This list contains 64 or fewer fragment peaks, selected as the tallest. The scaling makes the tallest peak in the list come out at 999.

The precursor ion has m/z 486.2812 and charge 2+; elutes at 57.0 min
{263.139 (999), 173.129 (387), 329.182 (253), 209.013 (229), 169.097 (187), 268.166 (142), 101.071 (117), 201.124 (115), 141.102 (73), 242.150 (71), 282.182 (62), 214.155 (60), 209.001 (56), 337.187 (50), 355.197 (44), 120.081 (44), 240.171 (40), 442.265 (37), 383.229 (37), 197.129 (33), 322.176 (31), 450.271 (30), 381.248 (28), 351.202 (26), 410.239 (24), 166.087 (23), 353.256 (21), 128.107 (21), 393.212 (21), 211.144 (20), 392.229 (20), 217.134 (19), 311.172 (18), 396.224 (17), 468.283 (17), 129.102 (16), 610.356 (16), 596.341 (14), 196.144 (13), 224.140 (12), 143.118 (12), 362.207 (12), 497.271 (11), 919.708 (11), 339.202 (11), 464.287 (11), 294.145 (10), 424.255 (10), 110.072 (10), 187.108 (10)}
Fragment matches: y1 (166.087), y2 (263.139), y3 (362.207), b2 (201.124), b3 (329.182), b4 (442.265), b6 (610.356), b3-H2O (311.172), b4-H2O (424.255), a2 (173.129), internal PA-CO (141.102), internal PA (169.097), internal VP (197.129), internal LP (211.144), internal IQ-CO (214.155), internal IQ (242.150), internal PAV (268.166), internal LPA (282.182), internal QLP (339.202), internal LPAV (381.248), internal QLPA (410.239), Imm-Q (101.071), Imm-F (120.081)
Possible peptides:
  SIQLPAVPF [99%]
Modified residues: none | Cleavage: one end was not made by the enzyme | Stretches of unproven order: S1-I2, P5-A6

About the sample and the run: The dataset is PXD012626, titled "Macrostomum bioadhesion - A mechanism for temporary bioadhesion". Source organism: Macrostomum lignano. Experimental condition: strain: DV1. Digestion: trypsin. The instrument was Q Exactive, and the fragmentation method was HCD.